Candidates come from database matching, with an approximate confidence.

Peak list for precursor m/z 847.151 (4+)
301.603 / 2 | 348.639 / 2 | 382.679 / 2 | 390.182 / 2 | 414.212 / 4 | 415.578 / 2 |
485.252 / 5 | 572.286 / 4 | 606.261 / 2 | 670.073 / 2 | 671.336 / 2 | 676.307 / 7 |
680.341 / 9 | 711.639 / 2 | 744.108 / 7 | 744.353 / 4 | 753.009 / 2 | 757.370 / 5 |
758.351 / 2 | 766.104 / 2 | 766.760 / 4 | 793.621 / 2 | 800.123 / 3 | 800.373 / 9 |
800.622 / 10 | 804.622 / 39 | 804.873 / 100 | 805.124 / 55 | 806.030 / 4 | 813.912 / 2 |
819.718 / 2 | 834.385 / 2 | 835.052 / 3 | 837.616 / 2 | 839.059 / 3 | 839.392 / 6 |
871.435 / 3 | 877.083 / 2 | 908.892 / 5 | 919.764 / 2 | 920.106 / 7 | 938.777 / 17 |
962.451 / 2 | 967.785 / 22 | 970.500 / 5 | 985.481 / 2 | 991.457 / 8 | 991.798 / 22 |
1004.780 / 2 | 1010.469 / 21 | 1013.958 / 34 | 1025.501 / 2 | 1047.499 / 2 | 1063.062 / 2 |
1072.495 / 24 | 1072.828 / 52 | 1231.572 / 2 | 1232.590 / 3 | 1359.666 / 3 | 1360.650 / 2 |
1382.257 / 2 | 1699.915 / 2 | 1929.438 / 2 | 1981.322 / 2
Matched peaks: [(908.892, "y15²⁺"), (606.261, "y15³⁺"), (1013.958, "y17²⁺ +PI"), (676.307, "y17³⁺"), (806.030, "y20³⁺ +C[+57.0215]TK"), (839.059, "y21³⁺ +V"), (919.764, "y23³⁺ +EL"), (938.777, "y24³⁺ +G"), (967.785, "y25³⁺ +S"), (991.457, "y26³⁺ +A"), (1010.469, "y27³⁺ +G"), (1072.495, "y28³⁺ +W"), (804.622, "y28⁴⁺"), (414.212, "b4"), (485.252, "b5 +A"), (572.286, "b6 +S"), (758.351, "b8 +GE"), (871.435, "b9 +L"), (970.500, "b10 +V"), (1231.572, "b12 +C[+57.0215]T"), (1359.666, "b13 +K"), (680.341, "b13²⁺"), (671.336, "b13-H2O²⁺"), (1360.650, "b24-NH3²⁺"), (390.182, "int(C[+57.0215]TK)"), (804.873, "y28⁴⁺+i"), (805.124, "y28⁴⁺+2i"), (839.392, "y21³⁺+i"), (991.798, "y26³⁺+i"), (1072.828, "y28³⁺+i")]
Proposed peptides:
#1 AVWGASGELVC[+57.0215]TKPIPC[+57.0215]QPTHFWNDENGSK, highly likely, 90%
Mods: carbamidomethylation on C11 and carbamidomethylation on C17; Molecular formula: C149H221N41O46S2; Monoisotopic mass: 3384.5656 Da; Explained intensity: 82%; Backbone bonds with an ion: 12 of 29; Species: Mus musculus; Measured neutral mass: 3384.575 Da; Order taken from the database: A1-V2, C11-T12, P14-I15, P16-K30

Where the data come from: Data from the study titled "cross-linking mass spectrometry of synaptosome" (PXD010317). The sample derives from Mus musculus. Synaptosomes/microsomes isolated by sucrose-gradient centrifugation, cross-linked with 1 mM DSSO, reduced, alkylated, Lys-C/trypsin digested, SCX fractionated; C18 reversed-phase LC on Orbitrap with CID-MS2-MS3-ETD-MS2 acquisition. Sample details: run type: fraction series; strain: C57BL/6; material: cerebellum; extract: synaptosome fraction; treatment: DSSO cross-linking; fraction: SCX fraction 17. Digested with trypsin. The instrument in this experiment was LTQ Orbitrap Elite; ions were fragmented by CID.